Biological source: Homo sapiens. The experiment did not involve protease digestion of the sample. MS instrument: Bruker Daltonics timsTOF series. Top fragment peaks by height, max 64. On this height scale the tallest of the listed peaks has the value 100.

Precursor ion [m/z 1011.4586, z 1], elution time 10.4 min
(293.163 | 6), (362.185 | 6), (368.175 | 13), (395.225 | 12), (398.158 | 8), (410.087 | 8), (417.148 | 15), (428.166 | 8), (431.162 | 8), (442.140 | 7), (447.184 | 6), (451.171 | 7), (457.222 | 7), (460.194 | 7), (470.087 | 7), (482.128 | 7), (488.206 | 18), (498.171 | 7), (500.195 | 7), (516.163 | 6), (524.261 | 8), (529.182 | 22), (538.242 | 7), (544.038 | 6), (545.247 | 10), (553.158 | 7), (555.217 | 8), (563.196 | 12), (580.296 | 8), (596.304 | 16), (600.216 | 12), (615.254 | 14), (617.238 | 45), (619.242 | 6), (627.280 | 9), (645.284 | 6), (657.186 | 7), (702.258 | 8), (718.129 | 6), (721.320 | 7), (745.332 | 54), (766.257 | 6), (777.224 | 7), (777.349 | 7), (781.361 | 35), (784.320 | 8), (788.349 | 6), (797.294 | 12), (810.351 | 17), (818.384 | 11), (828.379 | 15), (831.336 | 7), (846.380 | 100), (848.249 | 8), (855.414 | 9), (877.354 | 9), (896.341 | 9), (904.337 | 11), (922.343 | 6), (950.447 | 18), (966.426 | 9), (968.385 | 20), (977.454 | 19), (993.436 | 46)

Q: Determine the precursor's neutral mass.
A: 1010.451 Da, obtained as 1 × (m/z − 1.00728).

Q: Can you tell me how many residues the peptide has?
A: Its length is 9 residues.

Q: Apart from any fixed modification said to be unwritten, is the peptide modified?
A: Negative.

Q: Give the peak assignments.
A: 395.225: y3 +KTF | 524.261: y4 +E | 781.361: y7 +ADA | 417.148: b4 | 488.206: b5 +A | 617.238: b6 +E | 745.332: b7 +K | 846.380: b8 +T | 828.379: b8-H2O | 460.194: a5 | 818.384: a8 | 993.436: prec-H2O

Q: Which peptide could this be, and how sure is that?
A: TEADAEKTF
Estimated confidence: 0.98

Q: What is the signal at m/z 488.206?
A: The annotation at m/z 488.206 is b5, which stands for the first 5 residues (TEADA), charge 1+.

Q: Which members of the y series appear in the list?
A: y3, y4 and y7.

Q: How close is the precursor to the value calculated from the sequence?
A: Theoretical m/z 1011.4629; mass error -4.3 ppm.

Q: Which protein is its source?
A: Nucleolin (NCL, P19338), residues 438 to 446.